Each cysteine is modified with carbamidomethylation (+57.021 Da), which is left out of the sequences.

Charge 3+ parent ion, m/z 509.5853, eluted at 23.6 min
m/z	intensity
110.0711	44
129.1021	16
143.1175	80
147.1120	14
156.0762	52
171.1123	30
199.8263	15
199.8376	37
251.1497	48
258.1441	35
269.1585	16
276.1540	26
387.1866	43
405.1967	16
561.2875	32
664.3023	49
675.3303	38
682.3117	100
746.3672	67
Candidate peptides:
1. LHEGSSAVANGVEEK (0.99)
PTMs: none | Matched intensity: 84% | Backbone bonds with an ion: 8 of 14 | Protein match: Septin 9 (SEPTIN9, A0A3Q1MB56) | Neutral mass: 1525.734 Da | Residues the ladder does not order: L1-H2, E3-A7, G11-V12
What each peak is: 147.1120 -> y1, 276.1540 -> y2, 405.1967 -> y3, 561.2875 -> y5, 675.3303 -> y6, 746.3672 -> y7, 251.1497 -> b2, 682.3117 -> b7, 129.1021 -> y1-H2O, 258.1441 -> y2-H2O, 387.1866 -> y3-H2O, 664.3023 -> b7-H2O, 143.1175 -> internal AV-CO, 171.1123 -> internal AV, 110.0711 -> H immonium

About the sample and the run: The sample was sourced from Bos taurus. The study asks how infection with the parasite Theileria annulata changes the protein cargo of extracellular vesicles released by host cells. EV were isolated from a bovine lymphosarcoma cell line (BL20) and the same line infected in vitro with T. annulata (TBL20), with six biological replicates each, and compared by label-free proteomics. Proteins were digested with trypsin. Which instrument? Q Exactive.